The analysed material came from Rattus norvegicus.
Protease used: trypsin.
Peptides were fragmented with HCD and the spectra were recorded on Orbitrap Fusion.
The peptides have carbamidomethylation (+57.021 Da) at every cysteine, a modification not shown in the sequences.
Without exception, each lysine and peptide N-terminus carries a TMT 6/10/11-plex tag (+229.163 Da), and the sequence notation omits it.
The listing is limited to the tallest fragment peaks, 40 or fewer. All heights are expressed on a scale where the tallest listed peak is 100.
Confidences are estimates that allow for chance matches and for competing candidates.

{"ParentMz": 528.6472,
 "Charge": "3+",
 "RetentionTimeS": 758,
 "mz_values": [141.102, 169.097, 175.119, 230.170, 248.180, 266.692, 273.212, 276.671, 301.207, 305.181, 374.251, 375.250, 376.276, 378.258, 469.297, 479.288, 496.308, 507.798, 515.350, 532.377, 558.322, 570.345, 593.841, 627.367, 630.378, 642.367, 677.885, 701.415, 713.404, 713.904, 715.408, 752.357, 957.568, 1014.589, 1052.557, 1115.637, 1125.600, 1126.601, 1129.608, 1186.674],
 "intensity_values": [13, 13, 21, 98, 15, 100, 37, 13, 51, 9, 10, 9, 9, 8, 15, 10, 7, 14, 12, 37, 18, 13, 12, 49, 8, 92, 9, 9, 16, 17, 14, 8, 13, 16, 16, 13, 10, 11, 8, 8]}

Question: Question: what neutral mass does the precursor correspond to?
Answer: In daltons, 1582.920, from (m/z − 1.00728) × 3.

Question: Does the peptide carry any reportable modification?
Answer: No modifications to list.

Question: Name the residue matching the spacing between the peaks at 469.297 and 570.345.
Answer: For a gap of 101.048, the match is threonine (T), with residue mass 101.048.

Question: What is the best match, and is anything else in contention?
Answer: APATGPAAADKR
Confidence in the match: 0.99

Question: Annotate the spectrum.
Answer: y1 (175.119), y2 (532.377), y2²⁺ (266.692), y7 (957.568), y7²⁺ (479.288), y8 (1014.589), y8²⁺ (507.798), y9 (1115.637), y9²⁺ (558.322), y10 (1186.674), y10²⁺ (593.841), y11²⁺ (642.367), b1 (301.207), b3 (469.297), b4 (570.345), b5 (627.367), b10 (1052.557), y2-NH3 (515.350), y3-NH3 (630.378), y4-NH3 (701.415), a1 (273.212), PA-CO internal (141.102), PA internal (169.097), cleaved tag (230.170)

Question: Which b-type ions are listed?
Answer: b1, b3, b4, b5 and b10.

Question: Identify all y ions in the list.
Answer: y1, y2, y7, y8, y9, y10 and y11.